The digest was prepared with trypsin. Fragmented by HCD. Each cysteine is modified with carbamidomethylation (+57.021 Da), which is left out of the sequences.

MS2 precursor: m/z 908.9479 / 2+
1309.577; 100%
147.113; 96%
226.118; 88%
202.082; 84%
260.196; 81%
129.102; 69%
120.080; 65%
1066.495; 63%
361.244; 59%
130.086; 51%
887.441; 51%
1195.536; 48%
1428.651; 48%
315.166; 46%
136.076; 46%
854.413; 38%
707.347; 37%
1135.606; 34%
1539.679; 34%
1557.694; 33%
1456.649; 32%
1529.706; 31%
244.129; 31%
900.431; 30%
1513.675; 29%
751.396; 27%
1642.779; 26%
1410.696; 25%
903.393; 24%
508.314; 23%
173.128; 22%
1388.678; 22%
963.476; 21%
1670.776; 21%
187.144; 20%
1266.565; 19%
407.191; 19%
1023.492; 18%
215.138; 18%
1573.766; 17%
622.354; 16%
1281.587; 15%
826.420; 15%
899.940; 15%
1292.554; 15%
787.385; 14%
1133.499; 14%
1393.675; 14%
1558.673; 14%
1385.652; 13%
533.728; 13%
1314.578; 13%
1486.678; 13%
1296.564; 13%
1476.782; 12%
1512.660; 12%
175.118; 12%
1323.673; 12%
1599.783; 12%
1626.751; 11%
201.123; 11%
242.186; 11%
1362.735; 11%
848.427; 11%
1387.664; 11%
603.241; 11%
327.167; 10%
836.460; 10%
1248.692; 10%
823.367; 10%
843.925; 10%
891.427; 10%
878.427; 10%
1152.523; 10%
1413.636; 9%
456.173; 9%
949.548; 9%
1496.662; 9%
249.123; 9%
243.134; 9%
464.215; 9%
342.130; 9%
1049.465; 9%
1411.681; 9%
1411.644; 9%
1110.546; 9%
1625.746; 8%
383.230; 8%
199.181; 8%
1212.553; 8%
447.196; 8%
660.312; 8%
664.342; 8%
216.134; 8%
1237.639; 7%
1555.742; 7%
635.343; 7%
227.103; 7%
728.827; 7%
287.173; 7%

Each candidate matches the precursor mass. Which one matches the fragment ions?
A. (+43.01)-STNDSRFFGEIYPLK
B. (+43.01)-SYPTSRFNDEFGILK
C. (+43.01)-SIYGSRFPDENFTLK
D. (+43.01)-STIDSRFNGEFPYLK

(+43.01)-SIYGSRFPDENFTLK, labeled C.

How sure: 0.99
Assigned peaks:
Imm-F 120.08
y(1)-18 129.10
y(1)-17 130.09
Imm-Y 136.08
y(1) 147.11
int. TL-28 187.14
int. TL 215.14
a(2) 216.13
b(2)-18 226.12
y(2)-18 242.19
b(2) 244.13
int. FT 249.12
y(2) 260.20
int. PDE 342.13
y(3) 361.24
b(3) 407.19
int. PDEN 456.17
b(4) 464.22
y(4) 508.31
int. PDENF 603.24
y(5) 622.35
b(6) 707.35
b(12)^2 728.83
y(6) 751.40
y(13)^2 787.39
a(7) 826.42
y(14)^2 843.93
b(7) 854.41
p-18^2 899.94
p-17^2 900.43
y(8) 963.48
b(9)-17 1049.47
b(9) 1066.50
y(9) 1110.55
b(10) 1195.54
a(11) 1281.59
b(11)-17 1292.55
b(11) 1309.58
y(12)-17 1393.68
y(12) 1410.70
a(12) 1428.65
b(12) 1456.65
a(13) 1529.71
b(13)-18 1539.68
y(13)-18 1555.74
b(13) 1557.69
y(13) 1573.77
a(14) 1642.78
b(14) 1670.78